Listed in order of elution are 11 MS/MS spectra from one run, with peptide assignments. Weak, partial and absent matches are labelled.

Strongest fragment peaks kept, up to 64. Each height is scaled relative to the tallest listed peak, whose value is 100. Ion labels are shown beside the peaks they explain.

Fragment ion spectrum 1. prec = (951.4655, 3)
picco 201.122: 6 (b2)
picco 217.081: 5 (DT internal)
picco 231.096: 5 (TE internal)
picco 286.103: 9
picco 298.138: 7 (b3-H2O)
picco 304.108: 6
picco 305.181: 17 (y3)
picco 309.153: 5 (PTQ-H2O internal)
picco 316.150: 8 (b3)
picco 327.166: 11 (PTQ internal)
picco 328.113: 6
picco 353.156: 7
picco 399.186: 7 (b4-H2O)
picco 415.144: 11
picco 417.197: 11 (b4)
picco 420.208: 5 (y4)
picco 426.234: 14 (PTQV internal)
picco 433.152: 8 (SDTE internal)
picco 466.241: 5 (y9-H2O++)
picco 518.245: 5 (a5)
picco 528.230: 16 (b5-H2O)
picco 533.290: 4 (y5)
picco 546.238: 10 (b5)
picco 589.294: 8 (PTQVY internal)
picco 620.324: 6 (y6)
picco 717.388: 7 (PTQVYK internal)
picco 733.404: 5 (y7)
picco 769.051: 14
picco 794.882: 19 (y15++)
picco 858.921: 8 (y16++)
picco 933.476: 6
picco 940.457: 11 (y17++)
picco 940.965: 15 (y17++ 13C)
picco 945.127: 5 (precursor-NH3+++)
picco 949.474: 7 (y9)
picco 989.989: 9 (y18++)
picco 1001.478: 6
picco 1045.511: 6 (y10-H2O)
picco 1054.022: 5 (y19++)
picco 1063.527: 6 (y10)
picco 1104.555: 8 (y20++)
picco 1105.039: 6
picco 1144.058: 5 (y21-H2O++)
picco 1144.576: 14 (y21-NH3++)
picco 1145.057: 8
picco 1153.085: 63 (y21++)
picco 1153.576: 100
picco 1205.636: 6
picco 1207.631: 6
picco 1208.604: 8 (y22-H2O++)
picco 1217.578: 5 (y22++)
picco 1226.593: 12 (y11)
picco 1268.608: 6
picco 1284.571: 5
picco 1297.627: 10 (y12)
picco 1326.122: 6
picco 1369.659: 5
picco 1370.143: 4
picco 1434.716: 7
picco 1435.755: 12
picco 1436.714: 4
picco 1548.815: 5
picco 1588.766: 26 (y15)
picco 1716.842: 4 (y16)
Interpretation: LSDTEPTQVYKPGHAYNSELSLDGTK via the M+2 peak
Certainty: moderate
Other possibilities: LSDTEPTQ(deam)VYKPGHAYNSELSLDGTK via the M+1 peak (very low)

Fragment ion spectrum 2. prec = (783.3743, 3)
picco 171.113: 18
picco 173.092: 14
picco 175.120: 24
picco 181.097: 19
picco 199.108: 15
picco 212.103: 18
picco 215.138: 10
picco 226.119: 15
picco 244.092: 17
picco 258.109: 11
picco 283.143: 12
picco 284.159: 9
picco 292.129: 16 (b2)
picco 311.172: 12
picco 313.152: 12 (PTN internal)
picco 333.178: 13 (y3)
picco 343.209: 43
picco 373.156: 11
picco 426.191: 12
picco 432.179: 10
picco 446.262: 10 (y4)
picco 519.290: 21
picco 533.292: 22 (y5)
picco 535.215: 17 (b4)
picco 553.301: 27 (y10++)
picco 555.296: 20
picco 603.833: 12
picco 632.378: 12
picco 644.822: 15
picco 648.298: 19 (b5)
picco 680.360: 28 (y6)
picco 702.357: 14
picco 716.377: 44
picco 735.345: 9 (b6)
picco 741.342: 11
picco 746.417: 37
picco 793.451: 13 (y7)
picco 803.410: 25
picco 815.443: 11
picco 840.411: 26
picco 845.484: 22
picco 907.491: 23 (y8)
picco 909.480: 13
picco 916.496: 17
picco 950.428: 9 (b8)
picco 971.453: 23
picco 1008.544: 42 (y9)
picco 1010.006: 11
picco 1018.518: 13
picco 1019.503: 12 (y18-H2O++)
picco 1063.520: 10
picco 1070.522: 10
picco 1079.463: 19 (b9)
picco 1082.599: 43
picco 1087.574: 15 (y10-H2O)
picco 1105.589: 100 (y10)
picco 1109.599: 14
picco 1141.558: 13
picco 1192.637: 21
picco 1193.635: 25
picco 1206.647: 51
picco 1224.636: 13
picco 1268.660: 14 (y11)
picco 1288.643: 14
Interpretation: YQDQISSQEYPTNLFSLGEK via the M+1 peak
Certainty: very high

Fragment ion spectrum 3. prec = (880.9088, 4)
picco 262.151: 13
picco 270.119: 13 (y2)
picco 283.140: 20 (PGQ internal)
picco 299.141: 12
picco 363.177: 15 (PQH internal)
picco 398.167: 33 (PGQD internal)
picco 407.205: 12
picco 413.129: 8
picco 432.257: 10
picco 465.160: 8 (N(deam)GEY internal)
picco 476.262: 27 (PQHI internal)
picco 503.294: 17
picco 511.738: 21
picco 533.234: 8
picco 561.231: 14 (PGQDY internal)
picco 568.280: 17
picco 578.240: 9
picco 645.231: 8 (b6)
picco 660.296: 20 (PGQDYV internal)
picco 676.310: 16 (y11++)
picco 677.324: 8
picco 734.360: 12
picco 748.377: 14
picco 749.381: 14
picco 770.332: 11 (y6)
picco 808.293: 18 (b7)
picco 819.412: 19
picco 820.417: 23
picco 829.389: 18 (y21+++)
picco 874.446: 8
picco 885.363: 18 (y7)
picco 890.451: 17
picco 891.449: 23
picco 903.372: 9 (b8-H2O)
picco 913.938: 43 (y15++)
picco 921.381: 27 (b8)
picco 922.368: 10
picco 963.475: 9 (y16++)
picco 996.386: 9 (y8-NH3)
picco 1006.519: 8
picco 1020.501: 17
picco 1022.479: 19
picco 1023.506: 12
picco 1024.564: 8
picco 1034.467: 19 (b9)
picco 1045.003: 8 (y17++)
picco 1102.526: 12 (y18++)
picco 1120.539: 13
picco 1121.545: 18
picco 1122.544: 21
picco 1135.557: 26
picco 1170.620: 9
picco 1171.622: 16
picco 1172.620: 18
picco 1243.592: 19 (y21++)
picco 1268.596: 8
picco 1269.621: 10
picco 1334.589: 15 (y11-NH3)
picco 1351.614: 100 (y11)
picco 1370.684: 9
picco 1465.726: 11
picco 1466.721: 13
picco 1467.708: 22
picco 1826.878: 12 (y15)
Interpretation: VDEN(deam)GEYILPGQDYVPQHIPLQQDEEELNH via the M+1 peak
Certainty: high

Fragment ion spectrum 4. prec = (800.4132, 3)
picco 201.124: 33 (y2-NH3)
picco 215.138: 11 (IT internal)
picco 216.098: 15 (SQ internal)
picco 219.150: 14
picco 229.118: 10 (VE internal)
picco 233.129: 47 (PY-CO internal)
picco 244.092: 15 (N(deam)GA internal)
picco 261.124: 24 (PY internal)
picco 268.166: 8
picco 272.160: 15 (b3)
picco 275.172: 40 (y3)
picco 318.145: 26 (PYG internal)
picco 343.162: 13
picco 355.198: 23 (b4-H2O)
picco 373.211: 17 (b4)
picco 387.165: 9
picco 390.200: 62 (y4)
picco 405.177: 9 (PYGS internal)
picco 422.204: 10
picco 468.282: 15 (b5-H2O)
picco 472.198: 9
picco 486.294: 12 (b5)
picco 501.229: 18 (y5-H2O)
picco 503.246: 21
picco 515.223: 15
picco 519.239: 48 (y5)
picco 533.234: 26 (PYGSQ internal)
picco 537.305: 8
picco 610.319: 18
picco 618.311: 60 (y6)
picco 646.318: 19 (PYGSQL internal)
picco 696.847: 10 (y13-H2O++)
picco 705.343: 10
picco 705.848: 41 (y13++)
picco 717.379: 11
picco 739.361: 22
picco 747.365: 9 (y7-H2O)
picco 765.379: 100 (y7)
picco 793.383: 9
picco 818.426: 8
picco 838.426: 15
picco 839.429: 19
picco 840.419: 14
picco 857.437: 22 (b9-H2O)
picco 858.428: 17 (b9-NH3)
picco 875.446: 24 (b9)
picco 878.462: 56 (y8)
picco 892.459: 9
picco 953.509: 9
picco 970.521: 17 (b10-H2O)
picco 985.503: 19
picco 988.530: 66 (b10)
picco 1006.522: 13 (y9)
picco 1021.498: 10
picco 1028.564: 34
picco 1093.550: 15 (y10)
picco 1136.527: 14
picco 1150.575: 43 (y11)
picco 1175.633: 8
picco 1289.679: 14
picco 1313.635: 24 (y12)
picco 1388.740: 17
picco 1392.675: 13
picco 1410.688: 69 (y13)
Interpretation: TGITLSTSNIPYGSQLFVEN(deam)GAK via the M+1 peak
Certainty: high

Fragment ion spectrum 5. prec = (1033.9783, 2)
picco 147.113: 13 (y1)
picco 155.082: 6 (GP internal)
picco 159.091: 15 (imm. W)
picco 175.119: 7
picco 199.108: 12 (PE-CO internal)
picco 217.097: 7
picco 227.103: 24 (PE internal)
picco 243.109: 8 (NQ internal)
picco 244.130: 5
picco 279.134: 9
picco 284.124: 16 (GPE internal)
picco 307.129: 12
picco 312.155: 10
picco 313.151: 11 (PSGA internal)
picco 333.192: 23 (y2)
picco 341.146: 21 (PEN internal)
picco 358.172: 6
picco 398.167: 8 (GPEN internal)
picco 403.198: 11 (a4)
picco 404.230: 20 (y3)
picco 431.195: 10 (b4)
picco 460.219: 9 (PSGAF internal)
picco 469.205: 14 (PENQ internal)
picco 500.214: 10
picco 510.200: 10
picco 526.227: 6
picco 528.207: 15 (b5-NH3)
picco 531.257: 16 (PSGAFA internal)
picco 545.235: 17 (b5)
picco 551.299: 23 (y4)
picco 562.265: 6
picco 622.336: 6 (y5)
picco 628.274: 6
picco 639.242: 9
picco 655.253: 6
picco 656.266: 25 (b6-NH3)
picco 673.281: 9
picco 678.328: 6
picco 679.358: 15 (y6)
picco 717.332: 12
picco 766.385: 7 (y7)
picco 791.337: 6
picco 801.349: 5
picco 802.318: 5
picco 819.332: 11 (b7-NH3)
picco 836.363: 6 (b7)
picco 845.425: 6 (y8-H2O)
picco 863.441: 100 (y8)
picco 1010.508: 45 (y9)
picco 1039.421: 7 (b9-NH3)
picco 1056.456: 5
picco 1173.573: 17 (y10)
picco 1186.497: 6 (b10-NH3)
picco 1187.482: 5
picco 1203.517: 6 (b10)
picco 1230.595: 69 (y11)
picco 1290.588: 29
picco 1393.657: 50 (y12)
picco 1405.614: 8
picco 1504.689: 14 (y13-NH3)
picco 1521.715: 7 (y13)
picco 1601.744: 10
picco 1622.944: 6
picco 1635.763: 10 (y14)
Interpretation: FGPENQYGYFPSGAFAWK via the M+1 peak
Certainty: very high

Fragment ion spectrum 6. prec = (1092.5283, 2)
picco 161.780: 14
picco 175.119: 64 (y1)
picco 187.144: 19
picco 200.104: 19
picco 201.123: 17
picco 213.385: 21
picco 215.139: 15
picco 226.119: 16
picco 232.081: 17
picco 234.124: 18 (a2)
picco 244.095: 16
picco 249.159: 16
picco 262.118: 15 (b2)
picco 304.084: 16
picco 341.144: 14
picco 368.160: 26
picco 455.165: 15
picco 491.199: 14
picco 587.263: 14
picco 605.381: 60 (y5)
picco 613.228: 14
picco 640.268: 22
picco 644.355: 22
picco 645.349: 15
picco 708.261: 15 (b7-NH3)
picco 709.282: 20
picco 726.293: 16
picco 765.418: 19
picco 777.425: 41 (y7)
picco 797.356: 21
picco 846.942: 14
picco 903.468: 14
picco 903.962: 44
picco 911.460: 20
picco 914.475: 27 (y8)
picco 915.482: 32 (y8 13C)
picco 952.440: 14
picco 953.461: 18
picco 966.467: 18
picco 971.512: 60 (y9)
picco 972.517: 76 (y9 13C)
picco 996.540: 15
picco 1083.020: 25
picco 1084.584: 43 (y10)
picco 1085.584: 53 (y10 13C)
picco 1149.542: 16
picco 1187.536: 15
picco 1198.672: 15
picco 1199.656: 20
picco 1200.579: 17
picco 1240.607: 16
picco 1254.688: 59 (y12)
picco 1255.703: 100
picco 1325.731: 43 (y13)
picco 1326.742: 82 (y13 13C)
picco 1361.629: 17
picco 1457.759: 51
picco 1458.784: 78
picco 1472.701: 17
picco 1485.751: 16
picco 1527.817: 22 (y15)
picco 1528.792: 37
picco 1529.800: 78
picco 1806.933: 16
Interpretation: NFDGGYAMAGLLGHGDAFVLR via the M+3 peak
Certainty: moderate
Other possibilities: N(deam)FDGGYAMAGLLGHGDAFVLR via the M+2 peak (very low)

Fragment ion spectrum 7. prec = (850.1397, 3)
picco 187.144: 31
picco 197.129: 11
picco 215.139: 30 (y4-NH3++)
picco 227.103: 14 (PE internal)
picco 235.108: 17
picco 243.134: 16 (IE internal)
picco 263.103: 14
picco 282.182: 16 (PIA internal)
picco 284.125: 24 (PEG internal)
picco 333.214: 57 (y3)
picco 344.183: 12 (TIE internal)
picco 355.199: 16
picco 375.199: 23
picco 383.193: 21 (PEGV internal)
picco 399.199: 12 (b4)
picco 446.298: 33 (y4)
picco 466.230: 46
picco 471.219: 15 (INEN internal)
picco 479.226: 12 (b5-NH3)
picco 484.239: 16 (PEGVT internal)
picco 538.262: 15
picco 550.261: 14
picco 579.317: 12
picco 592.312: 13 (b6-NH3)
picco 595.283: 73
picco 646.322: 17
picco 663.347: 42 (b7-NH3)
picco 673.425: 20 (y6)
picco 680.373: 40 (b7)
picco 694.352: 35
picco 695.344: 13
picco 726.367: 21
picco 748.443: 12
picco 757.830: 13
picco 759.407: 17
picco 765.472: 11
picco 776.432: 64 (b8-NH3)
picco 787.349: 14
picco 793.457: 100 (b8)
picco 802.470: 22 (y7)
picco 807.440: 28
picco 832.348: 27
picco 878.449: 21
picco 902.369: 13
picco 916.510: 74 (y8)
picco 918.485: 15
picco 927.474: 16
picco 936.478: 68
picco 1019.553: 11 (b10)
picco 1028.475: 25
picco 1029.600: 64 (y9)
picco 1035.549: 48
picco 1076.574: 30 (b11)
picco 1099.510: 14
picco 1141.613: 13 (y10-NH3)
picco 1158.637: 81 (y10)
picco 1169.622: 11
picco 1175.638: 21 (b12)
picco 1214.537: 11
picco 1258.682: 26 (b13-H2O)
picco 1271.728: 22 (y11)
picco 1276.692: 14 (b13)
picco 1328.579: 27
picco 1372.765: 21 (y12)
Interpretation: IGNNPIAIPEGVTIEINENIISVK via the M+1 peak
Certainty: very high

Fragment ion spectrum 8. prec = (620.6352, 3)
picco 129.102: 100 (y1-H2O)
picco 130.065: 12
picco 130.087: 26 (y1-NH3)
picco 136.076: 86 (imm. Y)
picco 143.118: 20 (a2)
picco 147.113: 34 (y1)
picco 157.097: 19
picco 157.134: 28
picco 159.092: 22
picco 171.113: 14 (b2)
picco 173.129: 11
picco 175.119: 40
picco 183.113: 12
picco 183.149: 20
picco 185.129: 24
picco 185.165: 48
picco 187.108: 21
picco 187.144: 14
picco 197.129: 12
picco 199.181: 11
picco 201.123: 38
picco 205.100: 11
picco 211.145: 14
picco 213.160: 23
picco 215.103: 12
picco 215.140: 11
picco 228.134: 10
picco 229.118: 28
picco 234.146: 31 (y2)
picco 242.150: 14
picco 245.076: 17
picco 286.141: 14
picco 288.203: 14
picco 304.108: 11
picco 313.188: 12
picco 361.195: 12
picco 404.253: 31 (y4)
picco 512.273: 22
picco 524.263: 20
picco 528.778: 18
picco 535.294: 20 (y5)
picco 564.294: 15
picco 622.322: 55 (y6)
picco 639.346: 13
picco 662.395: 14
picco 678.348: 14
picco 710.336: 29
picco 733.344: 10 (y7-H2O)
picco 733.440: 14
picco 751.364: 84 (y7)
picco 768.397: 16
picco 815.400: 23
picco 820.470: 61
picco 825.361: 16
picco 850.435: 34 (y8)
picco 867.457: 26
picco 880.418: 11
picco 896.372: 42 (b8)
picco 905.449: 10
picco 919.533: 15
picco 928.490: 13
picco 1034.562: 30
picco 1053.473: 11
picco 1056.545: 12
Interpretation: IGYNFDADLVESMGLSK via the M+1 peak
Certainty: very high

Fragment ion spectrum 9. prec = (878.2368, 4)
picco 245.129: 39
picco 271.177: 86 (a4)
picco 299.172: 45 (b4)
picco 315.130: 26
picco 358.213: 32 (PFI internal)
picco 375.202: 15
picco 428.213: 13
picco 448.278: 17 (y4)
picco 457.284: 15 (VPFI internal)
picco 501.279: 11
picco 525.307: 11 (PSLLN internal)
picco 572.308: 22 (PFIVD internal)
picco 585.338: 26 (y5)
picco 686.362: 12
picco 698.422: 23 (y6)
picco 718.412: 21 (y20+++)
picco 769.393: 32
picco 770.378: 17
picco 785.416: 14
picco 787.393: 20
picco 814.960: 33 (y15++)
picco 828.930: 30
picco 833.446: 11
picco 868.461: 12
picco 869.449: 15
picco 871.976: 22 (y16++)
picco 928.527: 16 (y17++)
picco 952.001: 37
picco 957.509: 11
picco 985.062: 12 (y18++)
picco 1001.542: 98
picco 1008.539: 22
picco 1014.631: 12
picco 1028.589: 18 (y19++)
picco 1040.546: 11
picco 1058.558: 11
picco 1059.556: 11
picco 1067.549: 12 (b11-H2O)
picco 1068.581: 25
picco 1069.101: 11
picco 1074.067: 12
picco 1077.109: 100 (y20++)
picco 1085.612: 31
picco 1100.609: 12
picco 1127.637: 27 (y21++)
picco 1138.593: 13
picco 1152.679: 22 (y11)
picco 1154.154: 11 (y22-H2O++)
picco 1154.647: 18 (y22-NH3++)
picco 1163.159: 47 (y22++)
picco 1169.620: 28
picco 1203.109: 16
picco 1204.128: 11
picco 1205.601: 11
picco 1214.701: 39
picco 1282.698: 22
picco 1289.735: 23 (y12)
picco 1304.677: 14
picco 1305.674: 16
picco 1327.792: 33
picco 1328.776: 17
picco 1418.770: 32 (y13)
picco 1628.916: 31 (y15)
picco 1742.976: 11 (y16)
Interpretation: AAGVPFIVDNTVATPSLLNPIEHGANLVIHSLTK via the M+1 peak
Certainty: high

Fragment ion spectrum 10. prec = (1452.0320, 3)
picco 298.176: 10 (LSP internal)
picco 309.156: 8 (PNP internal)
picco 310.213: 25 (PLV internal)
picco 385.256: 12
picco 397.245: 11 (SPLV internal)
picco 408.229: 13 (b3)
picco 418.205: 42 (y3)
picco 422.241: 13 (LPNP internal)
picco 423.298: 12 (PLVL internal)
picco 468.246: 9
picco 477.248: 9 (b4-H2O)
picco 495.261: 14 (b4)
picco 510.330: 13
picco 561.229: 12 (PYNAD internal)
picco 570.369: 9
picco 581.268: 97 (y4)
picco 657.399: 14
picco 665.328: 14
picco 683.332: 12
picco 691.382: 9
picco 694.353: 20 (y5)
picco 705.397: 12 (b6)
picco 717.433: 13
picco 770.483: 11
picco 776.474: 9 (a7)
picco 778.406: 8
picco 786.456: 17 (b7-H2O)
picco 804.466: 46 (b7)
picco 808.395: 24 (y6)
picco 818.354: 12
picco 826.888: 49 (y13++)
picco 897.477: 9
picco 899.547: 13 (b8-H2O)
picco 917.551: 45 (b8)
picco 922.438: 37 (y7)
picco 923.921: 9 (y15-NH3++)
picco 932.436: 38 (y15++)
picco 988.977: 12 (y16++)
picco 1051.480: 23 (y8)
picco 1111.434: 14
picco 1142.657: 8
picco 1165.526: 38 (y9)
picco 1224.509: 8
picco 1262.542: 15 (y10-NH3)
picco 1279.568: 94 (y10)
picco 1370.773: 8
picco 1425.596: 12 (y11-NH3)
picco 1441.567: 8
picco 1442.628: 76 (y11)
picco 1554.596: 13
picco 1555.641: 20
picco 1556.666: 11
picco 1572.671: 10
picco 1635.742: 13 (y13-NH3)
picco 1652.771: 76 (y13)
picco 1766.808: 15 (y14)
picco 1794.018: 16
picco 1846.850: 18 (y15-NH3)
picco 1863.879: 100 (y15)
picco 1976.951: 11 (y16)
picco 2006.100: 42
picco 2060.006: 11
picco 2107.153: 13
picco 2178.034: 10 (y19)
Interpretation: FFLSPLVLPYNADGSYNEFGGSLPNPLYNNENNIYENR via the M+2 peak
Certainty: high
Other possibilities: FFLSPLVLPYNADGSYN(deam)EFGGSLPNPLYNNENNIYENR via the M+1 peak (very low); FFLSPLVLPYN(deam)ADGSYNEFGGSLPNPLYNNENNIYENR via the M+1 peak (very low)

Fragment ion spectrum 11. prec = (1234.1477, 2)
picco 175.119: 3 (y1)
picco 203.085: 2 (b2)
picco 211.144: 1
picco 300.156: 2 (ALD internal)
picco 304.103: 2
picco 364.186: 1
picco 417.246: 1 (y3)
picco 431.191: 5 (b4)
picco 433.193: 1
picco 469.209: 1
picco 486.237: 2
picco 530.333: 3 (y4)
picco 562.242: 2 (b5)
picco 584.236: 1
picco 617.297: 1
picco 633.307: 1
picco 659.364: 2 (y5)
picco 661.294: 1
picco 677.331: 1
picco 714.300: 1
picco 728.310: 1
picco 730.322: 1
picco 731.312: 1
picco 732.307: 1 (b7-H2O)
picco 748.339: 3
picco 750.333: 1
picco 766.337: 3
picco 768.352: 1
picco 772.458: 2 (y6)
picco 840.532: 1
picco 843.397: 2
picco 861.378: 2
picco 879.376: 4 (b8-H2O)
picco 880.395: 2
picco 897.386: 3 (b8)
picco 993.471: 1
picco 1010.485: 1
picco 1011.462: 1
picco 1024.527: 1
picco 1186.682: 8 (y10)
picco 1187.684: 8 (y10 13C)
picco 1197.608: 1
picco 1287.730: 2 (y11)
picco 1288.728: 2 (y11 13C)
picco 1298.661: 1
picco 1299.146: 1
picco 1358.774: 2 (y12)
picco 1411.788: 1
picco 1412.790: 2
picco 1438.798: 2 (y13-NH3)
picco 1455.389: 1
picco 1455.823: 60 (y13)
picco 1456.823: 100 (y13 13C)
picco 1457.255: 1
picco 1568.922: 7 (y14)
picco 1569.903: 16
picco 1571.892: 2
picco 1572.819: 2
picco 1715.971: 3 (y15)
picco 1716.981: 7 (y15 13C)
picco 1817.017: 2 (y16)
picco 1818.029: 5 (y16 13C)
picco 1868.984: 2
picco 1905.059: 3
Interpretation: MALDMSTFIPATPFGILELLER via the M+2 peak
Certainty: very high

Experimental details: Sample organism: Maribacter sp. MAR_2009_72. The study asks how particle-associated Maribacter strains degrade laminarin without a canonical polysaccharide utilization locus. Maribacter sp. MAR_2009_72 was grown on limiting casamino acids alone or with added laminarin, glucose or galactose, in triplicate cultures, and whole-cell proteomes were compared. Conditions of this sample: strain: MAR_2009_72 (DSM 29384); material: cells; medium: HaHa_100V with 0.3 g/L casamino acids; treatment: galactose; dose: 2 g/L; time: harvest at OD600 0.25. The digestion used trypsin. Spectra from Q Exactive HF, fragmentation method HCD.